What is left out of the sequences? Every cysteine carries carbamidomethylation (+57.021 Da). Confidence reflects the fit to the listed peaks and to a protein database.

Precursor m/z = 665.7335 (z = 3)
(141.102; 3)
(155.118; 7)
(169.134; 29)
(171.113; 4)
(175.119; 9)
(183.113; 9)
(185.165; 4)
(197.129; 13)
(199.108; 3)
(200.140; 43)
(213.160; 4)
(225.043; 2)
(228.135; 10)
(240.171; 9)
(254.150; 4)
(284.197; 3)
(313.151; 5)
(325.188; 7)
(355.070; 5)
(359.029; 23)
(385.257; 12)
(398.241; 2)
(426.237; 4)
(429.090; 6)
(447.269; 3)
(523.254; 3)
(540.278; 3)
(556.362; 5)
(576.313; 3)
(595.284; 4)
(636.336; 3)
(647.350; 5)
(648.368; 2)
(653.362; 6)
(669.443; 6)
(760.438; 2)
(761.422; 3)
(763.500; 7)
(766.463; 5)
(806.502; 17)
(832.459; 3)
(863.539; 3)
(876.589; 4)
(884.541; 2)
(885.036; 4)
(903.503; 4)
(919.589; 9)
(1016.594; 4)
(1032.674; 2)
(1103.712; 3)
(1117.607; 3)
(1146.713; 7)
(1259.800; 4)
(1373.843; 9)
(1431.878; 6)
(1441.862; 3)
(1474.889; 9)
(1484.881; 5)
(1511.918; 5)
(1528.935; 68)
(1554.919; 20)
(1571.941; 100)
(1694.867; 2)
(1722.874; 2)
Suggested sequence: NLPVPTNLNLIHLK(+43.01)PLR
Match confidence: probable
Alternatives: none close
Theoretical neutral mass: 1994.1789 Da; Explained intensity: 60%; Bonds covered: 14 of 16; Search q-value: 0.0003; Order not fixed by the main ion series: N1-L2, P15-L16
Peaks accounted for: 169.134 [internal-PV-CO]; 171.113 [internal-PT-CO]; 175.119 [y1+]; 197.129 [internal-PV]; 199.108 [internal-PT]; 200.140 [a2+]; 228.135 [b2+]; 313.151 [internal-PTN]; 325.188 [b3+]; 385.257 [y3+]; 426.237 [internal-PTNL]; 540.278 [internal-PTNLN]; 556.362 [y4+]; 653.362 [internal-PTNLNL]; 669.443 [y5+]; 806.502 [y6+]; 832.459 [b8-NH3+]; 884.541 [y15++]; 885.036 [y15++ isotope]; 919.589 [y7+]; 1032.674 [y8+]; 1146.713 [y9+]; 1259.800 [y10+]; 1373.843 [y11+]; 1474.889 [y12+]; 1554.919 [y13-NH3+]; 1571.941 [y13+]

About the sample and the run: Sample from Enterobacter cloacae. Recorded for this sample: strain: ATCC 23355; material: cell lysate; extract: streptavidin enrichment of click-labelled proteins. Proteins were subjected to digestion with trypsin. Tandem mass spectra were obtained on Q Exactive Plus. Processing: isotope clusters collapsed and converted to charge 1; other peaks left as measured.